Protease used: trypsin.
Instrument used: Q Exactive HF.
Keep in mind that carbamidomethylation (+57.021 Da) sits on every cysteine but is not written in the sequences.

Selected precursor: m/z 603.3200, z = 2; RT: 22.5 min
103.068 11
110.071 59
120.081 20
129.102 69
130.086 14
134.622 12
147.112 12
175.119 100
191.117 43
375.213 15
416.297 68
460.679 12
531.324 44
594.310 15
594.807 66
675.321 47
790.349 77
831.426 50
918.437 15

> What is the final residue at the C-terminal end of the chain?
That is arginine (R).

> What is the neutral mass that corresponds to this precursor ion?
Using (m/z − 1.00728) × 2, the mass is 1204.625 Da.

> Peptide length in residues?
It has 10 residues.

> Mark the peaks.
175.119 -> y1 +R; 416.297 -> y3 +KI; 531.324 -> y4 +D; 831.426 -> y7 +GQD; 375.213 -> b3 +AFR; 675.321 -> b6 +GQD; 790.349 -> b7 +D; 918.437 -> b8 +K; 191.117 -> a2; 594.310 -> parent-H2O++; 594.807 -> parent-NH3++; 120.081 -> immonium F

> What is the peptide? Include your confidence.
AFRGQDDKIR - fairly high, 90%

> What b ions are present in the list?
b3, b6, b7 and b8.